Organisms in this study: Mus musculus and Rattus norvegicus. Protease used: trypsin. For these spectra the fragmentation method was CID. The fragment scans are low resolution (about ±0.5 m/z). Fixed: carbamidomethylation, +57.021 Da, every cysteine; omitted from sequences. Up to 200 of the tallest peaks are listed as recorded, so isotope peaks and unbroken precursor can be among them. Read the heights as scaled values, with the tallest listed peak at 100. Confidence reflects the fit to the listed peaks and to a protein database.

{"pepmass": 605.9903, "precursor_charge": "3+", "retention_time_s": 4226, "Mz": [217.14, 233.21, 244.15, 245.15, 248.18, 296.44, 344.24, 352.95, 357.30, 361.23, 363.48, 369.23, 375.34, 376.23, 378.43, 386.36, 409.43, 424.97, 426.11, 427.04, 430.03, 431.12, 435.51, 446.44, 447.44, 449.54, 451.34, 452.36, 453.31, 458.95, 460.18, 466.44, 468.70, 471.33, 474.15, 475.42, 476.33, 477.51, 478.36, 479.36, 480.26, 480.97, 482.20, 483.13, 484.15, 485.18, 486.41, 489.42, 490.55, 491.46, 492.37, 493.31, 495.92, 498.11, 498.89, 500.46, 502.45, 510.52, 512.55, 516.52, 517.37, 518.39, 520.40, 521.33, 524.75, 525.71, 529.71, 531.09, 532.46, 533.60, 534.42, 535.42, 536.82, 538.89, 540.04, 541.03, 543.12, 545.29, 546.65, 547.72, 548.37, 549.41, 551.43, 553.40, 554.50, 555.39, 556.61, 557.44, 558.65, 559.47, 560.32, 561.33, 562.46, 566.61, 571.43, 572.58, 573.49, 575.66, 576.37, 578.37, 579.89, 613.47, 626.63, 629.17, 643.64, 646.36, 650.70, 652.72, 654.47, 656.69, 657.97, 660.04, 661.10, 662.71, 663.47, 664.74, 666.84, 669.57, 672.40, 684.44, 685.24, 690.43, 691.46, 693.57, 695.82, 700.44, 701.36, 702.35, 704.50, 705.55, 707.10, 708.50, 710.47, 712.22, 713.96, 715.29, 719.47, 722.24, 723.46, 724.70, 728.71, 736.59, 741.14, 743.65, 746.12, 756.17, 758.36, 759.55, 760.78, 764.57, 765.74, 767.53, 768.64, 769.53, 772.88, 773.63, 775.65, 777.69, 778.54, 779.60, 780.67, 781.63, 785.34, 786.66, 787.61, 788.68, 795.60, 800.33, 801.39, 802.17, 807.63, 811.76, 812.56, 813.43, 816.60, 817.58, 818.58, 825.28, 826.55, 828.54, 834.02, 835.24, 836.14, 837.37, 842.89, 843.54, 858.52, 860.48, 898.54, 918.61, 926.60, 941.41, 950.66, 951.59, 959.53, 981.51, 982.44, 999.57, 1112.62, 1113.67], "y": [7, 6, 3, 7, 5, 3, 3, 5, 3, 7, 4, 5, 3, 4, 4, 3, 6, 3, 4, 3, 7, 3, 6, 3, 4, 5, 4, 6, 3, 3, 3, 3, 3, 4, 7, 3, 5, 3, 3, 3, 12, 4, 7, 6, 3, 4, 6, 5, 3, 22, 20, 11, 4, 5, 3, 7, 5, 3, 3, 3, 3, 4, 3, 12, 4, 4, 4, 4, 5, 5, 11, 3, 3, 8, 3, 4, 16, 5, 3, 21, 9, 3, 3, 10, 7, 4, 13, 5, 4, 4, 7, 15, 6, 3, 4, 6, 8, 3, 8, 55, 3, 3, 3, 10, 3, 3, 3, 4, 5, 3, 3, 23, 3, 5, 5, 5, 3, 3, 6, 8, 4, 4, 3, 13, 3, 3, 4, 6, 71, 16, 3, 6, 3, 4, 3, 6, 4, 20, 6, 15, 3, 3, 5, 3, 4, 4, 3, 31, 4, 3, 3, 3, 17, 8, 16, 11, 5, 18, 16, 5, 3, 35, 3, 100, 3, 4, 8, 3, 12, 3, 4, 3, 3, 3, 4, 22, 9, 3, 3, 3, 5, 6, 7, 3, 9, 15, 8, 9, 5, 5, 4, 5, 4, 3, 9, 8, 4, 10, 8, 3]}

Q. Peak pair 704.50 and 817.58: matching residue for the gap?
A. Gap: 113.08 | Match: leucine or isoleucine (L/I) | Residue mass: 113.08

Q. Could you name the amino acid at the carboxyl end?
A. Lysine (K)

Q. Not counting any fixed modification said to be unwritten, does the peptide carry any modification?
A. No, nothing to report.

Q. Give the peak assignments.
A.
- 245.15: b2
- 248.18: y2
- 491.46: b8-H2O(2+)
- 629.17: y11(2+)
- 693.57: y12(2+)
- 704.50: y6
- 705.55: y6 iso1
- 777.69: y13-H2O(2+)
- 786.66: y13(2+)
- 817.58: y7
- 818.58: y7 iso1
- 842.89: y14(2+)
- 898.54: b7
- 918.61: y8
- 999.57: b8
- 1112.62: b9
- 1113.67: b9 iso1

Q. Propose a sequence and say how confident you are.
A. {"MLWEHNSTIIVMLTK": "99%"}

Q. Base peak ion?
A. Peak m/z 786.66 -> y13(2+): the last 13 residues (WEHNSTIIVMLTK), charge 2+.

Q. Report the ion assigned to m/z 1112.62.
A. m/z 1112.62: b9, the first 9 residues (MLWEHNSTI), charge 1+.